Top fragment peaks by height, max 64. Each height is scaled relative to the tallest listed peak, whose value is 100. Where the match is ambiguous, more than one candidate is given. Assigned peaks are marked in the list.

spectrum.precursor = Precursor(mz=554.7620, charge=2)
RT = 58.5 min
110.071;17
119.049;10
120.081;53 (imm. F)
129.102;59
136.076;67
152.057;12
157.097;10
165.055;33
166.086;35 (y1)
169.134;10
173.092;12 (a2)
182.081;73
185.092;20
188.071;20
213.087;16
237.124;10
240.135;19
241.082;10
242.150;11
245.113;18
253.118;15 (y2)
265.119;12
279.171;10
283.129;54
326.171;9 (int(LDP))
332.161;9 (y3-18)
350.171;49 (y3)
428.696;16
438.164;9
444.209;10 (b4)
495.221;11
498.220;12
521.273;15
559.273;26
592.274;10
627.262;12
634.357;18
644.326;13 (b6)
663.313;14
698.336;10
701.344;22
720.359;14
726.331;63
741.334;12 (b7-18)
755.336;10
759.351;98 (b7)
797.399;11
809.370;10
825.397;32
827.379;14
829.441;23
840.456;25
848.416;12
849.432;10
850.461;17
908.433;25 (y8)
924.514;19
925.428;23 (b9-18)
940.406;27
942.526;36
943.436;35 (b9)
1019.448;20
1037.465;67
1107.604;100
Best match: AEKDSLDPSF, 99%
Modifications: none
Molecular formula: C48H73N11O19
Calculated mass: 1107.5084 Da
Matched intensity: 25%
Backbone bonds with an ion: 6 of 9
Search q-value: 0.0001
Observed mass: 1107.509 Da
Order not shown by the fragments: A1-E2, K3-D4, S5-L6

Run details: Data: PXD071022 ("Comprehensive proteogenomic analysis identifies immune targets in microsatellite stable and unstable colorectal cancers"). Sample origin: Homo sapiens. Recorded for this sample: material: primary tumor tissue (sigmoid colon); clinical group: colon adenocarcinoma; extract: HLA class I peptides (W6/32 immunoprecipitation). The analysis was done without digesting the sample with a protease. Data were collected on Orbitrap Ascend.